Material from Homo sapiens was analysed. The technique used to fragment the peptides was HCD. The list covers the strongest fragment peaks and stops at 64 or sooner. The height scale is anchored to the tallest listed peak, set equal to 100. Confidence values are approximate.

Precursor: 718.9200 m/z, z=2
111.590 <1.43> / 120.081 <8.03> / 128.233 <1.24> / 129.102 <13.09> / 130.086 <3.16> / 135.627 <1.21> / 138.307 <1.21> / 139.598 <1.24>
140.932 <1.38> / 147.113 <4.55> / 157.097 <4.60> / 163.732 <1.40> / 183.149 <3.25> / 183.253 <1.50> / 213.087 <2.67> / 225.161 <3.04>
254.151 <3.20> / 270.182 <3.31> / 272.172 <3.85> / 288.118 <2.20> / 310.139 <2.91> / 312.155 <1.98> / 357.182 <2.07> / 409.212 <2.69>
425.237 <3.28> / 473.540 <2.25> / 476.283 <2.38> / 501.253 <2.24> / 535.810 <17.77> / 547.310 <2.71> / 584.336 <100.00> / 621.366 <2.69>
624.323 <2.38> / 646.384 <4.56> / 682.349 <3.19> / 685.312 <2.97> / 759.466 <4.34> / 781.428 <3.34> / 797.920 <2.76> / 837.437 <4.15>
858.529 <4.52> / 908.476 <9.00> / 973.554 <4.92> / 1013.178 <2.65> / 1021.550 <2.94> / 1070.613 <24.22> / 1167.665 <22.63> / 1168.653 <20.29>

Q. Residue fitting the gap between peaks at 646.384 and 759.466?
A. Peak-to-peak difference 113.082; matches leucine or isoleucine (L/I), residue mass 113.084.

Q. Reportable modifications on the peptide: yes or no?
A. No.

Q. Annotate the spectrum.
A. 147.113 [y1+], 547.310 [y5+], 646.384 [y6+], 759.466 [y7+], 858.529 [y8+], 973.554 [y9+], 1070.613 [y10+], 535.810 [y10++], 1167.665 [y11+], 584.336 [y11++], 157.097 [b2+], 270.182 [b3+], 130.086 [y1-NH3+], 129.102 [a2+], 213.087 [internal PD], 288.118 [internal SEA], 310.139 [internal PPD], 312.155 [internal PDV], 409.212 [internal PPDV], 425.237 [internal PDVL], 621.366 [internal PPDVLV]

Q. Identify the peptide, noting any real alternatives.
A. GVLPPDVLVSEAIK (0.99)

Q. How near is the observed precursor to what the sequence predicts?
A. Calculation gives m/z 718.9216, hence an error of -2.2 ppm.

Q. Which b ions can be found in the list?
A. b2 and b3.